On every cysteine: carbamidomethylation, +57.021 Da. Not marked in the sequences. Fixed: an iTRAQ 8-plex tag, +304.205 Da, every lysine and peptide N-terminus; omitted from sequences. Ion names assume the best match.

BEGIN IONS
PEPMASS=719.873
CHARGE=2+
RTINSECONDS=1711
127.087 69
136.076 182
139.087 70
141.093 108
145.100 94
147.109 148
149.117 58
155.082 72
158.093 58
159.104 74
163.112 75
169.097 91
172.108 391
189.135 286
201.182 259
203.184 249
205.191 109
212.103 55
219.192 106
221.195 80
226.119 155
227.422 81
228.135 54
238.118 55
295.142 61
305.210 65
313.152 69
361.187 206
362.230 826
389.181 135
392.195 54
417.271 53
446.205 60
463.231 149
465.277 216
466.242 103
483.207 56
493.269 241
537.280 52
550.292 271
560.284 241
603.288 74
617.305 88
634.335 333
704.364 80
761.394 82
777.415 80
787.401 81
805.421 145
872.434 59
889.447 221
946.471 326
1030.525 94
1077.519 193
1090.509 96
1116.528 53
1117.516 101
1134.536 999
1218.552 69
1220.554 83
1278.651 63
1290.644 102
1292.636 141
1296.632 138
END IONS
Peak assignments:
- 189.135: y1 +R(me)
- 466.242: y4 +GYG
- 537.280: y5 +A
- 634.335: y6 +P
- 889.447: y9 +PGT
- 946.471: y10 +G
- 1077.519: y11 +M
- 362.230: b1 +G
- 493.269: b2 +M
- 550.292: b3 +G
- 704.364: b5 +PG
- 805.421: b6 +T
- 1030.525: b9 +PAG
- 172.108: y1-NH3
- 392.195: y3-NH3
- 617.305: y6-NH3
- 872.434: y9-NH3
- 787.401: b6-H2O
- 465.277: a2
- 127.087: internal GP-CO
- 155.082: internal GP
- 169.097: internal PA
- 212.103: internal GPG
- 226.119: internal PAG
- 313.152: internal GPGT
- 389.181: internal PAGY
- 446.205: internal PAGYG
- 136.076: immonium Y
- 305.210: intact tag
Matches: {"GMGPGTPAGYGR(me)": "90%"}
Modified residues: methylation on R12
Elemental formula: C55[13C]7H99N18[15N]O18S
Bonds covered: 9 of 11
Observed mass: 1437.731 Da
Stretches of unproven order: P4-G5, Y10-G11

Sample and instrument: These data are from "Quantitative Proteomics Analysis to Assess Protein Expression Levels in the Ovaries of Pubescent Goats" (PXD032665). Species sampled: Capra hircus. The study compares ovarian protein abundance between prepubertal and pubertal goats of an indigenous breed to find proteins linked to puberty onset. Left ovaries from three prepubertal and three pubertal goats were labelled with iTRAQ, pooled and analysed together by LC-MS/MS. Recorded for this sample: strain: Anhui white goat; material: ovary; itraq mix: prepubertal and pubertal ovaries. Protease: trypsin. The spectra were recorded on Q Exactive HF.